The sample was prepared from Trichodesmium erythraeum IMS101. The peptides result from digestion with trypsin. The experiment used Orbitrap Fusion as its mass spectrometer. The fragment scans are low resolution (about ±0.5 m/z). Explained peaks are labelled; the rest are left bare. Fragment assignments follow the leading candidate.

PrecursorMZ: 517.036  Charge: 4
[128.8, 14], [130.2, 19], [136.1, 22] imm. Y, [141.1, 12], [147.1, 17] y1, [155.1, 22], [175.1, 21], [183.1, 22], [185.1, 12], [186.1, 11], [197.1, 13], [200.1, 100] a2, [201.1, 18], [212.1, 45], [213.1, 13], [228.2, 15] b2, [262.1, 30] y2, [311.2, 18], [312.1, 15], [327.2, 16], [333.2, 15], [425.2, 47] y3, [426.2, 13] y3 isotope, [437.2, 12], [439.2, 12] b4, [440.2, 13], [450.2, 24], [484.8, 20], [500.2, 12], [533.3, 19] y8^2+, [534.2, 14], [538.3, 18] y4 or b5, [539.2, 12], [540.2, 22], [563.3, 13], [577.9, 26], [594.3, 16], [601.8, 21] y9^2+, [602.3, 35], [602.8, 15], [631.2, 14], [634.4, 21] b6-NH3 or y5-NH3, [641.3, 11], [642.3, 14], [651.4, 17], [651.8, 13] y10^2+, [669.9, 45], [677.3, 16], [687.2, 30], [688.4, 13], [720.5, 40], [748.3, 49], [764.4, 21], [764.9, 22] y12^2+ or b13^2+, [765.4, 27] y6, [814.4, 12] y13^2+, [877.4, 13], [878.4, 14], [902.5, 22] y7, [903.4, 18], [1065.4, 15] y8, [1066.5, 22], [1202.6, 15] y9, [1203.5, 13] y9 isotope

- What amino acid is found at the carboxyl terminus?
  Lysine, written K.

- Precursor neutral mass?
  Neutral mass = 4 × (m/z − 1.00728) = 2064.115 Da.

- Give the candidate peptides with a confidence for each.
  NLPNVLLVHYHNLIYDK (confidence 99%)

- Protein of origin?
  Sulfotransferase (Tery_2110, Q113H8), residues 179 to 195.

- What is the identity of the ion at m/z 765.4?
  The signal at m/z 765.4 is annotated y6: the last 6 residues (NLIYDK), charge 1+.